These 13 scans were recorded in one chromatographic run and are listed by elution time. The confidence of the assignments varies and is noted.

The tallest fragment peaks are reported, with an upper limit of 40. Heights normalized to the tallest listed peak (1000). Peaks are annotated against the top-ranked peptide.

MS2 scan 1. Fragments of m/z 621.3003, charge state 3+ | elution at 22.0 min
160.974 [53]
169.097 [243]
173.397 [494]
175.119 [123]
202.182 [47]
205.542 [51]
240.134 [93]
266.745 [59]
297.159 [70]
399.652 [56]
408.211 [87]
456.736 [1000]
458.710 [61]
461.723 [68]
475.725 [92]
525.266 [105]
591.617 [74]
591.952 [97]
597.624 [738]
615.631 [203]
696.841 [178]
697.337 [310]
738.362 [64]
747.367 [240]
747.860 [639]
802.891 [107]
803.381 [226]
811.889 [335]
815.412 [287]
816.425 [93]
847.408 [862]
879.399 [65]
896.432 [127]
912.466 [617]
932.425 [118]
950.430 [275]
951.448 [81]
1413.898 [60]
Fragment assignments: y1 = 175.119, y7 = 815.412, y7^2+ = 408.211, y8 = 912.466, y8^2+ = 456.736, y9^2+ = 525.266, y13^2+ = 696.841, y14^2+ = 747.367, y15^2+ = 811.889, y16^2+ = 847.408, y17^3+ = 597.624, b2 = 169.097, b3 = 240.134, b10 = 950.430, b10^2+ = 475.725, y14-H2O^2+ = 738.362, y15-H2O^2+ = 802.891, y15-NH3^2+ = 803.381, b10-H2O = 932.425, precursor-NH3^3+ = 615.631
Sequences that fit:
1. APAQ[Deamidated]TGQASHPPMTPVDR (confidence 0.50)
2. APAQTGQ[Deamidated]ASHPPMTPVDR (confidence 0.35)
The fragments leave the site open.

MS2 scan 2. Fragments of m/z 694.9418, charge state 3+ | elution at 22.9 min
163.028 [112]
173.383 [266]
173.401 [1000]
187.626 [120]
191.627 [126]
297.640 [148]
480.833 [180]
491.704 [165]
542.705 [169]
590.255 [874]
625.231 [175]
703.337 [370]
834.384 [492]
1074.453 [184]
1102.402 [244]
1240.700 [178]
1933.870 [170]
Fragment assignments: y5 = 590.255, y6 = 703.337, y7 = 834.384, b11 = 1102.402, b12^2+ = 625.231, b11-H2O^2+ = 542.705
Sequences that fit:
1. SC[Carbamidomethyl]AHGVC[Carbamidomethyl]GSDAM[Oxidation]MIN[Deamidated]GENR (confidence 0.40)
2. SC[Carbamidomethyl]AHGVC[Carbamidomethyl]GSDAM[Oxidation]MINGEN[Deamidated]R (confidence 0.15)
The fragments leave the site open.

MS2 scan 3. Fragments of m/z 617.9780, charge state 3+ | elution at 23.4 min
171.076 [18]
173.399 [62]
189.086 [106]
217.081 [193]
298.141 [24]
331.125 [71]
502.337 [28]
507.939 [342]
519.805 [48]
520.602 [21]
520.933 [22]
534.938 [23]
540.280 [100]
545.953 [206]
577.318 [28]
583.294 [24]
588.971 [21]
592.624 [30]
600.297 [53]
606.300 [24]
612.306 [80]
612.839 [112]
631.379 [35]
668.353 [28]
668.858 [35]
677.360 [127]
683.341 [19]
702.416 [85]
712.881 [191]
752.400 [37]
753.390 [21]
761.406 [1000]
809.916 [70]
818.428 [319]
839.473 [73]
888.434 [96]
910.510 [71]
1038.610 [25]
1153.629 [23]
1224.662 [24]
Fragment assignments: y4 = 502.337, y5 = 631.379, y6 = 702.416, y7 = 839.473, y8 = 910.510, y9 = 1038.610, y9^2+ = 519.805, y10 = 1153.629, y10^2+ = 577.318, y11 = 1224.662, y11^2+ = 612.839, y12^2+ = 677.360, y13^2+ = 712.881, y14^2+ = 761.406, y14^3+ = 507.939, y15^2+ = 818.428, y15^3+ = 545.953, y16^3+ = 588.971, b2 = 217.081, b3 = 331.125, y12-H2O^2+ = 668.353, y14-H2O^2+ = 752.400, y15-NH3^2+ = 809.916, a2 = 189.086, precursor-NH3^3+ = 612.306, internal PAQ[Deamidated] = 298.141, y12-H2O^2+ iso1 = 668.858
Sequences that fit:
1. SQ[Deamidated]NPAQ[Deamidated]ADKAHAEITLR (confidence 0.95)
Chemical formula: C77H126N24O29; Precursor mass error: -0.0 ppm; Intensity explained: 87%; Bond coverage: 13 of 16; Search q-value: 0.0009; Order not shown by the fragments: I14-R17

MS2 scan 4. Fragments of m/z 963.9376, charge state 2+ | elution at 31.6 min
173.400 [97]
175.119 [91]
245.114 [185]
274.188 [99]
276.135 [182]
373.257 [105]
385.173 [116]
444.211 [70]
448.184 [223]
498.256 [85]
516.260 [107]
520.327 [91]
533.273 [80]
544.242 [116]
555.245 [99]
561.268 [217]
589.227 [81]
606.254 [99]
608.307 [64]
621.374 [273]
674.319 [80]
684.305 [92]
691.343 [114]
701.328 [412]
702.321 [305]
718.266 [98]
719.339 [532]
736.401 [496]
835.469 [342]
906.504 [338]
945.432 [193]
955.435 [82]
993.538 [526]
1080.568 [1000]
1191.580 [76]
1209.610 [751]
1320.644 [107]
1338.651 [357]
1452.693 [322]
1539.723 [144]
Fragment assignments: y1 = 175.119, y2 = 274.188, y3 = 373.257, y4 = 520.327, y5 = 621.374, y6 = 736.401, y7 = 835.469, y8 = 906.504, y9 = 993.538, y10 = 1080.568, y11 = 1209.610, y12 = 1338.651, y13 = 1452.693, y14 = 1539.723, b7 = 589.227, b8 = 718.266, y12-H2O = 1320.644, precursor-NH3^2+ = 955.435
Sequences that fit:
1. ADSGGSNEESSAVDTFVVR (confidence 0.99)
Chemical formula: C78H123N23O34; Precursor mass error: +0.2 ppm; Intensity explained: 60%; Bond coverage: 14 of 18; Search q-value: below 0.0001; Order not shown by the fragments: A1-G5

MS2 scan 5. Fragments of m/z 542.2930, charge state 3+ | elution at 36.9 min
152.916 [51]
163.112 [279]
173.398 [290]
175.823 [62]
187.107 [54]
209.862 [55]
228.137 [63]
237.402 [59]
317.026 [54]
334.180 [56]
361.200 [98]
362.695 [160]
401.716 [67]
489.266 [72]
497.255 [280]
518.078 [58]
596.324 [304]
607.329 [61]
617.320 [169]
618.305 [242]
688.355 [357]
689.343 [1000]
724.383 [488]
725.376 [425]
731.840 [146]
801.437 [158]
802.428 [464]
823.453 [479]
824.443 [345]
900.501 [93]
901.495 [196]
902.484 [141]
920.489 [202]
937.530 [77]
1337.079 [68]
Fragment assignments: y2 = 361.200, y3 = 489.266, y4 = 618.305, y5 = 689.343, y6 = 802.428, y6^2+ = 401.716, y7 = 901.495, b4 = 497.255, b5 = 596.324, b6 = 724.383, b6^2+ = 362.695, b7 = 823.453, internal VQ = 228.137
Sequences that fit:
1. HM[Oxidation]LVVQVIAQ[Deamidated]QWR (confidence 0.75)
2. HM[Oxidation]LVVQVIAQQ[Deamidated]WR (confidence 0.10)
The fragments leave the site open.

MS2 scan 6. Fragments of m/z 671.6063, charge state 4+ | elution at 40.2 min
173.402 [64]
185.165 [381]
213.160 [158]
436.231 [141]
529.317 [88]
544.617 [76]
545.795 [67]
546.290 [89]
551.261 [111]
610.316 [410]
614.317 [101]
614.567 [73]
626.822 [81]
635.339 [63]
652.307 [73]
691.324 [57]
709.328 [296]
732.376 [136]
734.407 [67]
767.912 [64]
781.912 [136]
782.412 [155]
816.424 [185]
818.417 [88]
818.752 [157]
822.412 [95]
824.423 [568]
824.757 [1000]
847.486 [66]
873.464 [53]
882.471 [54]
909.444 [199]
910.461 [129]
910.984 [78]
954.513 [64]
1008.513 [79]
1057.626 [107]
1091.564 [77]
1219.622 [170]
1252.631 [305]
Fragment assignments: y4 = 436.231, y5 = 551.261, y6 = 652.307, y7 = 709.328, y8 = 822.412, y9 = 909.444, y10 = 1008.513, y12 = 1252.631, y12^2+ = 626.822, y22^3+ = 824.423, b2 = 213.160, y7-H2O = 691.324, a2 = 185.165, y22^3+ iso1 = 824.757
Sequences that fit:
1. LVPDQIRPFVHQ[Deamidated]PFVSLGTDGFGR (confidence 0.40)
2. LVPDQ[Deamidated]IRPFVHQPFVSLGTDGFGR (confidence 0.35)
The fragments leave the site open.

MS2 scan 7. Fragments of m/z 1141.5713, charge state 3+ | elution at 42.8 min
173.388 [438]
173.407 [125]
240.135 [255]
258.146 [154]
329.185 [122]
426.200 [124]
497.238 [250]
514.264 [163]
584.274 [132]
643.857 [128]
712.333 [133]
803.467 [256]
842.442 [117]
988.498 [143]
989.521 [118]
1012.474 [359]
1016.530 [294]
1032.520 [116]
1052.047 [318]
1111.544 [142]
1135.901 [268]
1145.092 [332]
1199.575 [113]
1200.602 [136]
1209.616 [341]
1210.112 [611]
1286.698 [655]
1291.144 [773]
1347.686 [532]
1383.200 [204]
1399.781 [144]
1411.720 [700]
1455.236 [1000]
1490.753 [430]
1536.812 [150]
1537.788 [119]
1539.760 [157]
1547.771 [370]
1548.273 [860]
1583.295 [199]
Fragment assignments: y8 = 803.467, y10 = 989.521, y13 = 1286.698, y13^2+ = 643.857, y14 = 1399.781, y20^2+ = 1016.530, y21^2+ = 1052.047, y22^2+ = 1145.092, y23^2+ = 1209.616, y24^2+ = 1291.144, y25^2+ = 1347.686, y26^2+ = 1383.200, y27^2+ = 1411.720, y28^2+ = 1455.236, y29^2+ = 1490.753, y30^2+ = 1547.771, y31^2+ = 1583.295, b3 = 258.146, b4 = 329.185, b6 = 514.264, b10 = 842.442, b20^2+ = 1012.474, y23-H2O^2+ = 1200.602, b3-H2O = 240.135, b5-NH3 = 426.200, b6-NH3 = 497.238, b7-NH3 = 584.274, b9-NH3 = 712.333, precursor-NH3^3+ = 1135.901, y23^2+ iso1 = 1210.112, y30^2+ iso1 = 1548.273
Sequences that fit:
1. GSIANASGALYEWAGGYAFHLPTVADAGKIEASK (confidence 0.99)
Chemical formula: C155H232N40O48; Precursor mass error: -0.6 ppm; Intensity explained: 87%; Bond coverage: 16 of 33; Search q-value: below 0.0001; Order not shown by the fragments: G1-I3, G15-H20, P22-V24, A25-D26, A27-K34

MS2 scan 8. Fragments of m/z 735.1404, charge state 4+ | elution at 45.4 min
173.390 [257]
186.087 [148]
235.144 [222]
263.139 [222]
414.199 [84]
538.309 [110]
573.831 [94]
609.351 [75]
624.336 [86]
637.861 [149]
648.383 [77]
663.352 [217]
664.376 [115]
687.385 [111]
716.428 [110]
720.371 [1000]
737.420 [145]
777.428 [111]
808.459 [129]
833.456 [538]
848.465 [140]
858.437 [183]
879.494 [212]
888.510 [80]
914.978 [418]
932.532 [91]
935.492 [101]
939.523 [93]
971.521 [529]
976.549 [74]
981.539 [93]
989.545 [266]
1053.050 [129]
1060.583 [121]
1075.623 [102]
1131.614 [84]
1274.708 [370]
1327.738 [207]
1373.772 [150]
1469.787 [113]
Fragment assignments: y5 = 648.383, y6 = 777.428, y7 = 848.465, y8 = 935.492, b5^2+ = 235.144, b10 = 981.539, b14 = 1469.787
Sequences that fit:
1. SGPVKPSLSQFVELPFTSTSAEFNVLR (confidence 0.90)
Chemical formula: C134H209N33O41; Precursor mass error: +1.4 ppm; Intensity explained: 11%; Bond coverage: 7 of 26; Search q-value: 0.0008; Order not shown by the fragments: S1-K5, P6-Q10, F11-L14, P15-T19, F23-R27

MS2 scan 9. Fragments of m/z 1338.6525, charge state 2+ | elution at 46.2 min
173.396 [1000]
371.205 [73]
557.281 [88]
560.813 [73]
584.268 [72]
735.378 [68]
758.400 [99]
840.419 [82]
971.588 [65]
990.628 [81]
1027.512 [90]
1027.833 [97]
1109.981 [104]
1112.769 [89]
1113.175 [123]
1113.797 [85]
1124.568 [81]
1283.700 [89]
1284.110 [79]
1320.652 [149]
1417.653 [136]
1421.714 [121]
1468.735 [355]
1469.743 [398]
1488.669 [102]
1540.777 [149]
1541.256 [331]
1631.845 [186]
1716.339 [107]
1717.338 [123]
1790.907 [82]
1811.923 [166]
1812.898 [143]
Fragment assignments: y8 = 840.419, y14 = 1417.653, y15 = 1488.669, y18 = 1811.923, b3 = 371.205, b5 = 557.281, y7-H2O = 735.378
Sequences that fit:
1. AWIADGSYPLLATSNFGASFDVASSK at M+1 (confidence 0.60)

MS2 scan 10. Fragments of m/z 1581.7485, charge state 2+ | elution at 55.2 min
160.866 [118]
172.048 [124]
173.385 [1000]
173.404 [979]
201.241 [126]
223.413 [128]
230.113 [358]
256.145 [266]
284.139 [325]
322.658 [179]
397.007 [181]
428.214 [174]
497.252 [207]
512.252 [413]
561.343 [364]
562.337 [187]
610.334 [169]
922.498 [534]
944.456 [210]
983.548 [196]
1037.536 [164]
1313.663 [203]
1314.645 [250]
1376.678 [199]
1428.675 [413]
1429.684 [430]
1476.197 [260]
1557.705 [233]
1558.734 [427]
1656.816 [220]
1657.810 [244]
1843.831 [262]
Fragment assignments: y5 = 561.343, y8 = 922.498, y9 = 1037.536, y11 = 1314.645, y12 = 1428.675, y13 = 1557.705, y14 = 1656.816, b4 = 497.252, b5 = 610.334, internal PWID = 512.252, y12 iso1 = 1429.684, y14 iso1 = 1657.810
Sequences that fit:
1. VNPWIDLGFDYWVENYNN[Deamidated]PTYGPLFK (confidence 0.85)
Chemical formula: C153H204N32O42; Precursor mass error: +0.4 ppm; Intensity explained: 38%; Bond coverage: 9 of 25; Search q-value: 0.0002; Order not shown by the fragments: V1-W4, D6-W12, Y16-N17, P19-Y21, G22-K26

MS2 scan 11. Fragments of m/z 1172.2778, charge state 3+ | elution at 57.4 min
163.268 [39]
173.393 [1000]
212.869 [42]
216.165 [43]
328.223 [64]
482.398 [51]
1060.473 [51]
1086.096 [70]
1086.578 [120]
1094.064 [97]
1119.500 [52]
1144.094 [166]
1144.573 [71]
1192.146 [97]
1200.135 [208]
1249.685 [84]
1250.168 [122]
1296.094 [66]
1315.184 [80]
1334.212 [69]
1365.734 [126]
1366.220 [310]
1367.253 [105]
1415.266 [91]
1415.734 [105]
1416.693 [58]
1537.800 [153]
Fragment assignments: y20^2+ = 1094.064, y22^2+ = 1200.135, y23^2+ = 1249.685, y24^2+ = 1315.184, y25^2+ = 1365.734, y26^2+ = 1415.266, y30^3+ = 1086.578
Sequences that fit:
1. GLSIADEVTMVIVPDLVTAATRPDGTIDLAM[Oxidation]WK (confidence 0.45)
2. GLSIADEVTMVIVPDLVTAATRPDGTIDLAMW[Oxidation]K (confidence 0.10)
The fragments leave the site open.

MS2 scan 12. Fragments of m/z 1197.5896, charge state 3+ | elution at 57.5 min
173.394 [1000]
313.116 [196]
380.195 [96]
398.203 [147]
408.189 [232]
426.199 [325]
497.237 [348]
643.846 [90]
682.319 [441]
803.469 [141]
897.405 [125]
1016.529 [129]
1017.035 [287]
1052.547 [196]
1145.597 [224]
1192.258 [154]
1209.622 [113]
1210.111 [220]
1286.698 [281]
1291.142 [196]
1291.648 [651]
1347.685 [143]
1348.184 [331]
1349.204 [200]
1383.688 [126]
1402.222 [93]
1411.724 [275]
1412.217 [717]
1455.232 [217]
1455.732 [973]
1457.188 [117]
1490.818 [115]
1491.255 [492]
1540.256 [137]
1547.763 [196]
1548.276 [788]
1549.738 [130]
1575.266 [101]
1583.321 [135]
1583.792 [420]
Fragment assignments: y8 = 803.469, y13 = 1286.698, y13^2+ = 643.846, y20^2+ = 1016.529, y23^2+ = 1209.622, y24^2+ = 1291.142, y25^2+ = 1347.685, y27^2+ = 1411.724, y28^2+ = 1455.232, y30^2+ = 1547.763, b4 = 313.116, b5 = 426.199, b6 = 497.237, b8 = 682.319, b11 = 897.405, b5-H2O = 408.189, a5 = 398.203, y20^2+ iso1 = 1017.035, y25^2+ iso1 = 1348.184, y27^2+ iso1 = 1412.217
Sequences that fit:
1. AN[Ammonia-loss]GSIANASGALYEWAGGYAFHLPTVADAGKIEASK (confidence 0.35)

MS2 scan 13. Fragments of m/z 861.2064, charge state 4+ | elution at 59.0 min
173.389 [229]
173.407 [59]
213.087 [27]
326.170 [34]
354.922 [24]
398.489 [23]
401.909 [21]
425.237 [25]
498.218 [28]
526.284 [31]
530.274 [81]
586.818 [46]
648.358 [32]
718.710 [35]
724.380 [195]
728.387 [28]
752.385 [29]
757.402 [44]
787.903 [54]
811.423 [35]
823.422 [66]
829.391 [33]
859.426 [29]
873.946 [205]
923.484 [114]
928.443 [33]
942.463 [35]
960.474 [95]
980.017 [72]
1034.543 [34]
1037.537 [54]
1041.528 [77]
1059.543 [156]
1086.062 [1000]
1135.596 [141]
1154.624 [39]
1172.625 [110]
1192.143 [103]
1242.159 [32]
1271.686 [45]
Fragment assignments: y5 = 648.358, y9 = 1034.543, y13^2+ = 752.385, y14^2+ = 787.903, y15^2+ = 823.422, y16^2+ = 873.946, y17^2+ = 923.484, y18^2+ = 980.017, y19^2+ = 1037.537, y20^2+ = 1086.062, y20^3+ = 724.380, y21^2+ = 1135.596, y21^3+ = 757.402, y22^2+ = 1192.143, b7 = 728.387, b9 = 960.474, b10 = 1059.543, b11 = 1172.625, b12 = 1271.686, b8-H2O = 811.423, b9-H2O = 942.463, b10-H2O = 1041.528, b11-H2O = 1154.624, internal PD = 213.087, internal PDL = 326.170, internal IVPD = 425.237, internal PDLVT = 526.284
Sequences that fit:
1. LSIADEVTMVIVPDLVTAATRPDGTIDLAMWK (confidence 0.90)
Chemical formula: C153H253N37O48S2; Precursor mass error: +0.9 ppm; Intensity explained: 81%; Bond coverage: 14 of 31; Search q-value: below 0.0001; Order not shown by the fragments: L1-V7, T8-M9, T20-D23, G24-D27, L28-K32

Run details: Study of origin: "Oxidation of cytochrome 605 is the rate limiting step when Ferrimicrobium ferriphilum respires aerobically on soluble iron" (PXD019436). The biological source of the sample is Ferrimicrobium acidiphilum DSM 19497. The sample: run type: fraction series; strain: DSM 19497; material: cells; fraction: basic reverse phase fraction 04. Proteins were proteolysed with trypsin. Acquisition: HCD on Orbitrap Fusion.